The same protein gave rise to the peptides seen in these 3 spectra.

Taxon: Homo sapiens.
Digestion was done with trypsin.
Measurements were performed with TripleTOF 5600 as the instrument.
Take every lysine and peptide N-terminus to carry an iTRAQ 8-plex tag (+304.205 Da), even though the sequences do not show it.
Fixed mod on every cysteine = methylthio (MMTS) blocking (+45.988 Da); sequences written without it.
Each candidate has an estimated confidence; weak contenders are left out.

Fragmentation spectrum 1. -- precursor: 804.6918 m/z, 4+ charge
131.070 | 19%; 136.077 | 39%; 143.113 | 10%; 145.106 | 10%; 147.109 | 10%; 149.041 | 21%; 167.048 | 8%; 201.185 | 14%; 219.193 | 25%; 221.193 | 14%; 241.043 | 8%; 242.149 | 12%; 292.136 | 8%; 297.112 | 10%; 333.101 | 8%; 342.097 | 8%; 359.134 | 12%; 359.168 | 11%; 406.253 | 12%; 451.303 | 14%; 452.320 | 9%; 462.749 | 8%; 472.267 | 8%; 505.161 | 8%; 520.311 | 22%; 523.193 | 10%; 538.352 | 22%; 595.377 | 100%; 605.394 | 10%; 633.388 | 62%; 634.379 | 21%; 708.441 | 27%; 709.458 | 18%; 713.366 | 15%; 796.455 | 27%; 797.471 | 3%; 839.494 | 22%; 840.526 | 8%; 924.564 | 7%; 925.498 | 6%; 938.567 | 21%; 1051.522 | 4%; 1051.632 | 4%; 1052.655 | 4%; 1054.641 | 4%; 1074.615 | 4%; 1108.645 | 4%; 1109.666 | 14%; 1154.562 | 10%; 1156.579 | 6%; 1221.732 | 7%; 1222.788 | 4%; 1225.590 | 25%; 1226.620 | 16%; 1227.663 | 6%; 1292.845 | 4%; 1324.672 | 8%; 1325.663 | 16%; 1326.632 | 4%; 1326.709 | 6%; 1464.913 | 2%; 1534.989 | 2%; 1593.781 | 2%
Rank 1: TNLYQDDAVTGEAAGLALGLVMLGSK
Match confidence: 0.99
Matched peaks: 136.077 is imm. Y; 242.149 is int AGL; 406.253 is b1; 520.311 is b2; 538.352 is y2; 595.377 is y3; 605.394 is a3; 633.388 is b3; 796.455 is b4; 839.494 is y5; 938.567 is y6; 1051.632 is y7; 1154.562 is b7; 1221.732 is y9; 1225.590 is b8; 1324.672 is b9; 1593.781 is b12-H2O

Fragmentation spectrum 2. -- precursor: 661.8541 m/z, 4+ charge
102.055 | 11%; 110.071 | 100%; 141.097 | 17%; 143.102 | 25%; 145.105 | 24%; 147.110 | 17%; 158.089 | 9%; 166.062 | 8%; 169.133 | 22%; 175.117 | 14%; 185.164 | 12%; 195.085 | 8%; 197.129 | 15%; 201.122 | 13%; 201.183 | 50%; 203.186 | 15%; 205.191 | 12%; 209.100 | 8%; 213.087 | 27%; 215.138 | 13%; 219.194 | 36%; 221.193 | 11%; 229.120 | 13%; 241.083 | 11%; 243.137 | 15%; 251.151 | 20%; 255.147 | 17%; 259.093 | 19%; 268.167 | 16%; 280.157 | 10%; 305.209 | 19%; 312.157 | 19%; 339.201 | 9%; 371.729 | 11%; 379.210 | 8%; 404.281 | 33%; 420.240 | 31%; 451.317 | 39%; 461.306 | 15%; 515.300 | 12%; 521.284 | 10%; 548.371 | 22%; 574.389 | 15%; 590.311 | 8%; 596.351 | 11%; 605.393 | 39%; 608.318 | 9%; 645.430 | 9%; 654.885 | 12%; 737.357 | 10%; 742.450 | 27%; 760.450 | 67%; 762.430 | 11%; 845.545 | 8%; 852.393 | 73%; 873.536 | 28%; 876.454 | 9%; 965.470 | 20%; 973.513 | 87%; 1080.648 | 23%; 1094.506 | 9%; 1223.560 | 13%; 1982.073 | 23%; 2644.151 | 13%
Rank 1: DTSEDIEELVEPVAAHGPK
Match confidence: 0.99
Matched peaks: 102.055 is imm. E; 110.071 is imm. H; 268.167 is int PVA; 339.201 is int PVAA; 371.729 is y4^2; 379.210 is int VAAH; 420.240 is b1; 451.317 is y1; 521.284 is b2; 548.371 is y2; 590.311 is b3-H2O; 596.351 is y9-H2O^2; 605.393 is y3; 608.318 is b3; 654.885 is y10^2; 737.357 is b4; 742.450 is y4; 852.393 is b5; 965.470 is b6; 1080.648 is y8; 1094.506 is b7; 1223.560 is b8

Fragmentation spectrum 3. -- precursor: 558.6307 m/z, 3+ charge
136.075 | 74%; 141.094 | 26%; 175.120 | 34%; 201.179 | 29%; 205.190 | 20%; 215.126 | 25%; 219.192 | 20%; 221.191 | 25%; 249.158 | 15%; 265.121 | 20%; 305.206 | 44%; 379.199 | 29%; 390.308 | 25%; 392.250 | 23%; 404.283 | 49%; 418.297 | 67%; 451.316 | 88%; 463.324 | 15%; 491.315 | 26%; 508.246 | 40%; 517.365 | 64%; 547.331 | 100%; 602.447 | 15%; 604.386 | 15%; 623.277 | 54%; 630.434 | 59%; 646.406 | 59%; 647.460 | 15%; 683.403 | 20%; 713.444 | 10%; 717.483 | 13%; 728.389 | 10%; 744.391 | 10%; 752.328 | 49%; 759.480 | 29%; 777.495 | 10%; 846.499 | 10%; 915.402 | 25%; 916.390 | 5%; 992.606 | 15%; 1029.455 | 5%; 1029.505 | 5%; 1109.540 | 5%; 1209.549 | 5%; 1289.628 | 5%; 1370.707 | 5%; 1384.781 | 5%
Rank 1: IEVLYEDEGFR
Match confidence: 0.99
Matched peaks: 136.075 is imm. Y; 175.120 is y1; 390.308 is a1; 418.297 is b1; 508.246 is y4; 547.331 is b2; 623.277 is y5; 646.406 is b3; 752.328 is y6; 759.480 is b4; 915.402 is y7; 1109.540 is y9-H2O

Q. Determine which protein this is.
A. 26S proteasome non-ATPase regulatory subunit 1 (PSMD1, Q99460).

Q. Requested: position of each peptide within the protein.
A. IEVLYEDEGFR (45-55), TNLYQDDAVTGEAAGLALGLVMLGSK (499-524), DTSEDIEELVEPVAAHGPK (916-934).

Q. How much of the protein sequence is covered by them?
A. They cover 6% of the protein, 56 of its 953 residues.